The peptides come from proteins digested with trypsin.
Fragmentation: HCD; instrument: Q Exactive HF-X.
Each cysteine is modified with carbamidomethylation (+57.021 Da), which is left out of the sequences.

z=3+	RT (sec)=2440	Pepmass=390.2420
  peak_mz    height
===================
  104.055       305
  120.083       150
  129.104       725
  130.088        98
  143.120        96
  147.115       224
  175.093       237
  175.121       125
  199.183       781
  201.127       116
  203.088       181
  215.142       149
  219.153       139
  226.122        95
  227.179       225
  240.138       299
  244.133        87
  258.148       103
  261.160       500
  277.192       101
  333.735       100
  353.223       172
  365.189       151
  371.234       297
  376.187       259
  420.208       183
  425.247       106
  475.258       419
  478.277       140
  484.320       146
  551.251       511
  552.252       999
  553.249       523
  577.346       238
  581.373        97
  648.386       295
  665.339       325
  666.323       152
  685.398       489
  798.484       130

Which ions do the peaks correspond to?
y1-H2O (129.104), y1-NH3 (130.088), y1 (147.115), a2 (215.142), y2-NH3 (244.133), y2 (261.160), b3-H2O (353.223), b3 (371.234), y3 (376.187), int PLVD (425.247), y4 (475.258), b4 (484.320), b5 (581.373), y6 (685.398), y7 (798.484)

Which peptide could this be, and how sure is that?
IEKLPLVDNK (confidence 0.99)

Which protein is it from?
Inosine-5'-monophosphate dehydrogenase (guaB, A0A1D2KFH5, Brochothrix thermosphacta), residues 183 to 192.

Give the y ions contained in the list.
y1, y2, y3, y4, y6 and y7.

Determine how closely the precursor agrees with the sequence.
Theory gives m/z 390.2361; the error is then +15.2 ppm.

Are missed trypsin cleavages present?
Missed cleavages: 1; C-terminal to K3.